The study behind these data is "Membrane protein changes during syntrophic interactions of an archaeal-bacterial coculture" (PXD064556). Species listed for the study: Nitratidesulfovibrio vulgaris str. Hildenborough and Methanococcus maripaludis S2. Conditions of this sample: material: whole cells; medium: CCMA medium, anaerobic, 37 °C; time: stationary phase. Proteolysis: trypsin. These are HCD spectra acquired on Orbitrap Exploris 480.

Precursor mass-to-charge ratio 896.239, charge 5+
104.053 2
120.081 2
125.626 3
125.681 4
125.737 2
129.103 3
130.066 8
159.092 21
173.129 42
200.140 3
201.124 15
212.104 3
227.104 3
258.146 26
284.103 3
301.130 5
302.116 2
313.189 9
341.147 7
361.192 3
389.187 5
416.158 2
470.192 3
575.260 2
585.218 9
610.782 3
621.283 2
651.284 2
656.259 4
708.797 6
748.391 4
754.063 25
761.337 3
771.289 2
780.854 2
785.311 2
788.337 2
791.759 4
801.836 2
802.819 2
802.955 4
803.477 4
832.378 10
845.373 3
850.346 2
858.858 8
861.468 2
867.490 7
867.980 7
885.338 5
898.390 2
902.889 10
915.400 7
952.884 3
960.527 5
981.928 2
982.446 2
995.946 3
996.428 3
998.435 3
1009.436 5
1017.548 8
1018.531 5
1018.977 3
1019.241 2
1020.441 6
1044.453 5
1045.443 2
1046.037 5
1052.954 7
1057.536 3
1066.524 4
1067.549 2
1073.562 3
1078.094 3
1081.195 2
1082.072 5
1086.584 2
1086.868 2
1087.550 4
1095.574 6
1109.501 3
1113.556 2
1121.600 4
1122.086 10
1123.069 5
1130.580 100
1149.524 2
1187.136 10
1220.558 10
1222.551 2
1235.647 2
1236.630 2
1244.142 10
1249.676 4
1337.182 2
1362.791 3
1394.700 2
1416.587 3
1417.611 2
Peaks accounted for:
1249.68  y10+
1362.79  y11+ +L
802.96  y13++ +EI
867.49  y14++ +E
960.53  y15++ +W
1017.55  y16++ +N
1082.07  y17++ +E
1130.58  y18++ +P
754.06  y18+++
1187.14  y19++ +L
791.76  y19+++
1244.14  y20++ +N
1337.18  y21++ +W
1394.70  y22++ +D
201.12  b2+ +SL
258.15  b3+ +G
389.19  b4+ +M
1149.52  b10+
575.26  b10++
1220.56  b11+ +A
610.78  b11++
780.85  b14++ +PDQ
845.37  b15++ +E
902.89  b16++ +D
995.95  b17++ +W
1052.95  b18++ +N
1109.50  b19++ +L
1222.55  b21++ +PE
129.10  y1-H2O+
130.07  y2-NH3++
1073.56  y17-NH3++
1121.60  y18-H2O++
1122.09  y18-NH3++
1235.65  y20-NH3++
1044.45  b18-NH3++
173.13  a2+
361.19  a4+
212.10  internal PN
227.10  internal PE
301.13  internal WN
302.12  internal DW
341.15  internal PDQ
416.16  internal DWN
470.19  internal PDQE
585.22  internal PDQED
621.28  internal PHEWA
761.34  internal PNPHEW
785.31  internal PENWEE
104.05  immonium M
159.09  immonium W
Best match: SLGMPNPHEWAPDQEDWNLPENWEEILYNGLKERLEK
Match probability: 99%
Close rivals: none
Modified residues: none; Elemental formula: C201H294N52O63S; Bond coverage: 18 of 36; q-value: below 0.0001; Measured neutral mass: 4476.159 Da; Stretches of unproven order: S1-L2, P5-W10, P12-Q14, E25-I26, Y28-K37